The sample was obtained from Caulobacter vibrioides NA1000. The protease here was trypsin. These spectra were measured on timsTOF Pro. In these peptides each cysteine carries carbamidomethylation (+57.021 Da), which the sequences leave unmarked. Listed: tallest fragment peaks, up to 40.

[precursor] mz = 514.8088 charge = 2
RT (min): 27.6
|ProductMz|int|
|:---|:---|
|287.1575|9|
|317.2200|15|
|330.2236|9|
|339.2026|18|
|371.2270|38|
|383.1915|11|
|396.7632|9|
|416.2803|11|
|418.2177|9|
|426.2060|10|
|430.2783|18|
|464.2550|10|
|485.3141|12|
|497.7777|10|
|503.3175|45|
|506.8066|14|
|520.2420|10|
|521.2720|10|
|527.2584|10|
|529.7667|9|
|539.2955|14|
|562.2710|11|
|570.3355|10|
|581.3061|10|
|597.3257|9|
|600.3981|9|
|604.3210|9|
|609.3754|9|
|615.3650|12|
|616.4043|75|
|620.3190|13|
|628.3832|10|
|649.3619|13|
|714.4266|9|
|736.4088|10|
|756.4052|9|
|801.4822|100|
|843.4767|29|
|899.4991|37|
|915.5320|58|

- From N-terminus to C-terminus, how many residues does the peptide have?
  10 residues long.

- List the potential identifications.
  LNGQLSVAVK
How sure: very high, 99%
Competing matches: none

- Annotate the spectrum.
  801.4822 is y8, 616.4043 is y6, 915.5320 is y9, 503.3175 is y5, 371.2270 is LSVA internal, 317.2200 is y3, 485.3141 is y5-18, 416.2803 is y4